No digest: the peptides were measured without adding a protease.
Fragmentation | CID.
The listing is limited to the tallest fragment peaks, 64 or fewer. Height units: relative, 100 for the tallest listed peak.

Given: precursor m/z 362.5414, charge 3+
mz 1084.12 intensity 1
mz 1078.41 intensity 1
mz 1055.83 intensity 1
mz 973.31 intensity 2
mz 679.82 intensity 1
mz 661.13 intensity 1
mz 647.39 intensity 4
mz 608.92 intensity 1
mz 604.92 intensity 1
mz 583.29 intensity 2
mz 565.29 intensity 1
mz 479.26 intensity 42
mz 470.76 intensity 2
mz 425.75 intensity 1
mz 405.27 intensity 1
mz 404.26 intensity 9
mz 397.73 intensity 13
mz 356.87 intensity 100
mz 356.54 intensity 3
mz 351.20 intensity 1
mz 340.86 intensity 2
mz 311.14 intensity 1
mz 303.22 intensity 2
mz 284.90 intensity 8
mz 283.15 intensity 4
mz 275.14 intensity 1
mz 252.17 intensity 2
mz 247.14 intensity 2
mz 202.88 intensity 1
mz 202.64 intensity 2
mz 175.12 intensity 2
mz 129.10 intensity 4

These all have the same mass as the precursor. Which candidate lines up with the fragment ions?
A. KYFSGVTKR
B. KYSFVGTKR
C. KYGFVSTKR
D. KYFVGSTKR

It's A: KYFSGVTKR. Matched b and y ions by option: 9 for A, 6 for B, 6 for C and 7 for D.

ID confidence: 99%
Peak annotations: 175.12 = y1 | 202.64 = y3^2+ | 252.17 = y4^2+ | 275.14 = b2-17 | 283.15 = b5-18^2+ | 303.22 = y2 | 311.14 = YF internal | 356.54 = parent-18^3+ | 356.87 = parent-17^3+ | 397.73 = y7^2+ | 404.26 = y3 | 479.26 = y8^2+ | 583.29 = b5 | 647.39 = y6